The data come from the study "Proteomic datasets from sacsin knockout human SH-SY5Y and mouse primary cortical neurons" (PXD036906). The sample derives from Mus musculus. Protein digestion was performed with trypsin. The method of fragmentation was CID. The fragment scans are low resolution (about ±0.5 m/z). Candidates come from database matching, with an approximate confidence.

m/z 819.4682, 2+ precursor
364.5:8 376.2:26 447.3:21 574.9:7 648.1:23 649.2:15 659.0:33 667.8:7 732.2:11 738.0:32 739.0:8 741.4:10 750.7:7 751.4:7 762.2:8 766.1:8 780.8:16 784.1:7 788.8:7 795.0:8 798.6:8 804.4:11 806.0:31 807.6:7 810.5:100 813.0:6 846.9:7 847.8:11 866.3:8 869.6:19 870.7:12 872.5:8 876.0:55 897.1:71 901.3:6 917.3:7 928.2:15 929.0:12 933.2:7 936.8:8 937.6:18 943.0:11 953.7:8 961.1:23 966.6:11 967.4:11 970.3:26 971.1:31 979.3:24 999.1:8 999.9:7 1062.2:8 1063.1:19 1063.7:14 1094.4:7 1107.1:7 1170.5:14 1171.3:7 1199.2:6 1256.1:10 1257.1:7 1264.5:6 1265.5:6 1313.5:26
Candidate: [TMT6plex]-WQDIEFLTK[TMT6plex]
How sure: fair
Runners-up: none in contention
Neutral mass: 1636.922 Da
Interpreted peaks: 376.2 [y1] | 866.3 [y5] | 979.3 [y6] | 1094.4 [y7] | 659.0 [b3] | 901.3 [b5] | 810.5 [parent-H2O++]